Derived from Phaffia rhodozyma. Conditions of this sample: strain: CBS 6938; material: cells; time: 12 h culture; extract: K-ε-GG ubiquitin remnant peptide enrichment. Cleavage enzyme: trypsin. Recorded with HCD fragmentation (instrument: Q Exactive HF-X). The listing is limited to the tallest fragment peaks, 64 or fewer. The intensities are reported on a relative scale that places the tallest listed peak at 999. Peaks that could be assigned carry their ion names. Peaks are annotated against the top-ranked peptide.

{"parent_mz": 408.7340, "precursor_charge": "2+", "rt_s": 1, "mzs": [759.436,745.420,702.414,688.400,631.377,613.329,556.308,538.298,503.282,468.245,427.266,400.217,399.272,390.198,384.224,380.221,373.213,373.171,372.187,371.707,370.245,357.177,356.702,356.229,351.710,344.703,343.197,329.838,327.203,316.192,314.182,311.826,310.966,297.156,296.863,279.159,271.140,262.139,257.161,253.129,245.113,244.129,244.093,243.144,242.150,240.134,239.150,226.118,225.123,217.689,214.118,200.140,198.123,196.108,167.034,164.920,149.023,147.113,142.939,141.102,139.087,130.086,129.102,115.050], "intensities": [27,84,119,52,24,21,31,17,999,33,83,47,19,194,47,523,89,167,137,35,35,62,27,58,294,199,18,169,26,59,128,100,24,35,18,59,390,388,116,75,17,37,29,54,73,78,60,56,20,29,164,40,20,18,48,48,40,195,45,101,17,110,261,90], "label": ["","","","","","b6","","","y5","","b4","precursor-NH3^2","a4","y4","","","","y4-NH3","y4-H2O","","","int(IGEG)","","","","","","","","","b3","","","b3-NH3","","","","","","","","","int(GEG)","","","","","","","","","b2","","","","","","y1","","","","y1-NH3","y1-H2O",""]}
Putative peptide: KANIGEGK (35%); alternatively KAINGEGK (25%); alternatively KAINEGGK (15%); alternatively other (25%)